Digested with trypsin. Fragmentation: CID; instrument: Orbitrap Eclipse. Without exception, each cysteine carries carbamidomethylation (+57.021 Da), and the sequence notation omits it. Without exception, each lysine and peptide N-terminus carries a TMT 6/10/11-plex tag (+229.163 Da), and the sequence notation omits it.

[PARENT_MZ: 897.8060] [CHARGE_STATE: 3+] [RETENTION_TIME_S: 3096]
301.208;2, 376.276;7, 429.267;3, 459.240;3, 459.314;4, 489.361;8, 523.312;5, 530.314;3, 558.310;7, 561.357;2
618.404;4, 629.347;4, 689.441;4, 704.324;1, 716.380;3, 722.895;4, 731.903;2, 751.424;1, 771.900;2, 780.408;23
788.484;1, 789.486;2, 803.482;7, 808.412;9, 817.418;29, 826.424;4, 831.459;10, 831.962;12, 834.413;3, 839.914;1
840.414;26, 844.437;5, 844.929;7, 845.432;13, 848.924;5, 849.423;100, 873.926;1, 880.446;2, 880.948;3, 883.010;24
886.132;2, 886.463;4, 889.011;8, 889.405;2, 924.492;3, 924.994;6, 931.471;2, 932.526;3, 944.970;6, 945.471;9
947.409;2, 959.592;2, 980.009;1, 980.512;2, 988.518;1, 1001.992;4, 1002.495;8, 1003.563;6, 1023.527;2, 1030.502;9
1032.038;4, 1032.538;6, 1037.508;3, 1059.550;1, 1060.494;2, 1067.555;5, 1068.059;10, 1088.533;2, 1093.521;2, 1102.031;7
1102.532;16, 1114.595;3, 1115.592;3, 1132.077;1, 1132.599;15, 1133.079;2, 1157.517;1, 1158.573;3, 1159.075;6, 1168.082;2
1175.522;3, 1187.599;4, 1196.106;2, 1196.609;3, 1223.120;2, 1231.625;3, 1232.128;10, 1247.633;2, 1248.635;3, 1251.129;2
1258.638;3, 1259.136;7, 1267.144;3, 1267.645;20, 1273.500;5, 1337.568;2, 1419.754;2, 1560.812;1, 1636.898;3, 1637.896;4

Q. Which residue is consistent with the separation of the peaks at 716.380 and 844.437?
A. That is a gap of 128.057, so it matches glutamine (Q) (residue mass 128.059).

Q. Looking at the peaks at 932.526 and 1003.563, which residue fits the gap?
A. They sit 71.037 apart, and that matches alanine (A) (residue mass 71.037).

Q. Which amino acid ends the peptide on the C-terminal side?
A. Lysine (K)

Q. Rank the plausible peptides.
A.
  AQEASQGEGKDEAENAELK - confident

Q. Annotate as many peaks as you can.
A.
780.408 → b11^2
1102.532 → b17^2 isotope
1132.599 → y8
845.432 → b12^2 isotope
831.962 → y11^2 isotope
831.459 → y11^2
1068.059 → y16^2 isotope
1030.502 → b8
945.471 → b14^2 isotope
1002.495 → b15^2 isotope
489.361 → y2
803.482 → y5
844.929 → b12^2
558.310 → b3
1102.031 → b17^2
376.276 → y1
1032.538 → y15^2 isotope
1159.075 → b18^2 isotope
944.970 → b14^2
1003.563 → y7
924.994 → y13^2 isotope
844.437 → b6
1067.555 → y16^2
618.404 → y3
629.347 → b4
1187.599 → y18-17^2
1032.038 → y15^2
689.441 → y4
1001.992 → b15^2
722.895 → b10^2
826.424 → b6-18
1196.609 → y18^2 isotope
880.948 → b13^2 isotope
932.526 → y6
1158.573 → b18^2
1037.508 → b16^2
924.492 → y13^2
1115.592 → y8-18 isotope
530.314 → a3
429.267 → b2
1248.635 → y9 isotope
1114.595 → y8-18
716.380 → b5
1247.633 → y9
980.512 → y14-17^2 isotope
1093.521 → b17-17^2
1196.106 → y18^2
301.208 → b1
771.900 → b11-17^2
1023.527 → y15-17^2
880.446 → b13^2
1132.077 → y17^2
980.009 → y14-17^2
988.518 → y14^2

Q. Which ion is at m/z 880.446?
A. What appears at m/z 880.446 is b13^2, namely the first 13 residues (AQEASQGEGKDEA), charge 2+.

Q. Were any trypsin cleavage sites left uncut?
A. 1 skipped, after K10.